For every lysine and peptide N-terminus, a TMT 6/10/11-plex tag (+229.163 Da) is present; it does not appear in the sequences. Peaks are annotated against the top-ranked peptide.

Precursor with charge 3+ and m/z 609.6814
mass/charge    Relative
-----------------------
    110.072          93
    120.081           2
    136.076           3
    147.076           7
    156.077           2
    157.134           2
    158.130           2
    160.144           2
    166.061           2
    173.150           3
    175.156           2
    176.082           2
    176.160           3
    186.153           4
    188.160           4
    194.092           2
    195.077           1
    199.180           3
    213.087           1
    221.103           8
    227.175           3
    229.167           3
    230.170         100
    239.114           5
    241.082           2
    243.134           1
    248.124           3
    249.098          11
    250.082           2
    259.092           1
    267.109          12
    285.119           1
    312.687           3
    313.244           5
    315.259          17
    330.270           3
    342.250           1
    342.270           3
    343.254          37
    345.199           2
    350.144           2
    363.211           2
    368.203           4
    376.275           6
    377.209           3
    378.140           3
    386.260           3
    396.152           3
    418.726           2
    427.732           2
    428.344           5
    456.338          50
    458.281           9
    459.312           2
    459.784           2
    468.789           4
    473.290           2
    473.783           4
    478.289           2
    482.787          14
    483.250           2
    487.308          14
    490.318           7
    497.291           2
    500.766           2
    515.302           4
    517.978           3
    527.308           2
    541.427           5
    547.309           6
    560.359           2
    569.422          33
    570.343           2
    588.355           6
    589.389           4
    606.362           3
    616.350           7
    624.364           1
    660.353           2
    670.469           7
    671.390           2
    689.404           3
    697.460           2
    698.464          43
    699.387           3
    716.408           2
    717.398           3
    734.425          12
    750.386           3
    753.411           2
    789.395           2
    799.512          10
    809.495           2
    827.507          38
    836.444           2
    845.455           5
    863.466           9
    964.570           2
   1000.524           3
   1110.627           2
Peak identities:
ion	m/z
y1	147.076
y2	248.124
y4	734.425
y5	863.466
y6	1000.524
y6++	500.766
b1	343.254
b2	456.338
b3	569.422
b4	698.464
b5	827.507
b6	964.570
b6++	482.787
b7++	547.309
y4-H2O	716.408
y4-NH3	717.398
y5-H2O	845.455
b5-H2O	809.495
b6-H2O++	473.783
a1	315.259
a2	428.344
a3	541.427
a4	670.469
a5	799.512
internal LL-CO	199.180
internal LL	227.175
internal EH-CO	239.114
internal EE-H2O	241.082
internal LE	243.134
internal EH-H2O	249.098
internal EE	259.092
internal EH	267.109
internal EEH-H2O	378.140
internal EEH	396.152
internal EK-CO	459.312
internal EK	487.308
internal KET-H2O	570.343
internal KET	588.355
internal EKE	616.350
internal HEK	624.364
internal EHEK	753.411
immonium H	110.072
whole tag	230.170
Suggested sequence: ILLEEHEKETQ (98%)
Mods: only the fixed ones
Elemental formula: C75[13C]8H137N17[15N]2O26
Share of listed intensity explained: 79%
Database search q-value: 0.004
Protein match: Cupin type-1 domain-containing protein (KIW84_056028, A0A9D4X1R0)
Location: 196-206
Taxon: Pisum sativum
Observed mass: 1826.022 Da

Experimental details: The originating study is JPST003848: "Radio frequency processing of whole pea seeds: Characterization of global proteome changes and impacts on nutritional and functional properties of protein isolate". Sample from Lathyrus oleraceus subsp. oleraceus. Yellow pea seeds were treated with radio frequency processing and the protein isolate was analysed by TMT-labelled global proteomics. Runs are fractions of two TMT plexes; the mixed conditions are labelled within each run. Protein isolate from pea seeds, TMT labelling, fractionation into 8 fractions per plex, LC-MS/MS on Q Exactive. The sample: material: seed protein isolate. The digest was prepared with trypsin. Fragmentation by HCD; spectra measured on Q Exactive.